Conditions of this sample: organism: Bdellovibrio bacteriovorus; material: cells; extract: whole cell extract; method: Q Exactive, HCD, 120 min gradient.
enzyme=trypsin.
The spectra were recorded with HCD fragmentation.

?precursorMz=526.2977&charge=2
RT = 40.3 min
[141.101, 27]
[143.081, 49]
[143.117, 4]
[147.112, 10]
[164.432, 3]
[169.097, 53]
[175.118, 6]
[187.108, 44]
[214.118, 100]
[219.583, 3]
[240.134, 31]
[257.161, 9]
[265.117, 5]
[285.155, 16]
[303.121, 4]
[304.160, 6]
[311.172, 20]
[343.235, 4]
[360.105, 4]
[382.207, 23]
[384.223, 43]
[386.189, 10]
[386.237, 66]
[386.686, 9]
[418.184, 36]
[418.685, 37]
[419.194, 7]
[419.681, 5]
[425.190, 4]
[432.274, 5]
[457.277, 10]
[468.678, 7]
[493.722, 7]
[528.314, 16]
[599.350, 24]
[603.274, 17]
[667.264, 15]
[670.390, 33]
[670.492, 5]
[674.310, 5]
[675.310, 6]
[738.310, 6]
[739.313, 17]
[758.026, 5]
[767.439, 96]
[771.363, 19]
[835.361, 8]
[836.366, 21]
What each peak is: {"147.112": "y1", "386.237": "y4", "457.277": "y5", "528.314": "y6", "599.350": "y7", "670.390": "y8", "767.439": "y9", "384.223": "y9^2", "143.081": "b2", "214.118": "b3", "285.155": "b4", "382.207": "b5", "257.161": "a4", "141.101": "internal-AP-CO", "169.097": "internal-AP", "240.134": "internal-AAP", "311.172": "internal-AAAP"}
Candidates: {"AAAAPAAAAPAAK": "99%"}
Chemical formula: C46H78N14O14; Precursor mass error: -1.3 ppm; Intensity explained: 65%; Source protein: Large ribosomal subunit protein bL25 (rplY, Q6MJR4); Position in protein: 194-206